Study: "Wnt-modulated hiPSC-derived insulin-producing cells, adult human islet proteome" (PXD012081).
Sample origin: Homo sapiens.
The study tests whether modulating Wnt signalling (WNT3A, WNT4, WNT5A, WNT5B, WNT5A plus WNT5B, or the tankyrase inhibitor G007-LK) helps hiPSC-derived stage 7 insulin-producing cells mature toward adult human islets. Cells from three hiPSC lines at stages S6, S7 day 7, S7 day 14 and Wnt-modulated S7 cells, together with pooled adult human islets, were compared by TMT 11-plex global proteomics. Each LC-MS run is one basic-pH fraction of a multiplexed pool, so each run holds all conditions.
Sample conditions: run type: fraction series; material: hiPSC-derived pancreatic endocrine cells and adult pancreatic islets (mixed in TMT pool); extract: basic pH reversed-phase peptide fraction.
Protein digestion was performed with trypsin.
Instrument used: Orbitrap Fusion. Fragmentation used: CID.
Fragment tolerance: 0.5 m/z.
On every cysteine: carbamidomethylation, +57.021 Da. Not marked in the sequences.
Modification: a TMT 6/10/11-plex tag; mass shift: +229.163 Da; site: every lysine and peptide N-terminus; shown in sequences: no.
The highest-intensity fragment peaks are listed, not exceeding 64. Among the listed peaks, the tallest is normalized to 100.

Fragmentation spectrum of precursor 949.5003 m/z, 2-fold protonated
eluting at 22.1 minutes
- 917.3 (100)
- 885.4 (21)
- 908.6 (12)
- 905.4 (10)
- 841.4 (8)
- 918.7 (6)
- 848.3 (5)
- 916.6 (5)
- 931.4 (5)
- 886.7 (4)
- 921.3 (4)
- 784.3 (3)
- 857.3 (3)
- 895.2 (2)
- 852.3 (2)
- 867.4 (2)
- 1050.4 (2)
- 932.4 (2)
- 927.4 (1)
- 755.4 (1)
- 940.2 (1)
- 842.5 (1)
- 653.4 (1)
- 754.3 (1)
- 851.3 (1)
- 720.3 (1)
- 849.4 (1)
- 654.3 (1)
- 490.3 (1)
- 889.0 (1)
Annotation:
  848.3 y5
  921.3 b6
  849.4 y5 isotope
Interpretation: ETLSFNEQETNK 0.85
PTMs: only the fixed ones; Precursor mass error: +1.4 ppm; Backbone bonds with an ion: 2 of 11; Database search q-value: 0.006; Protein: Intraflagellar transport protein 140 homolog (IFT140, Q96RY7); Protein positions: 623-634; Species: Homo sapiens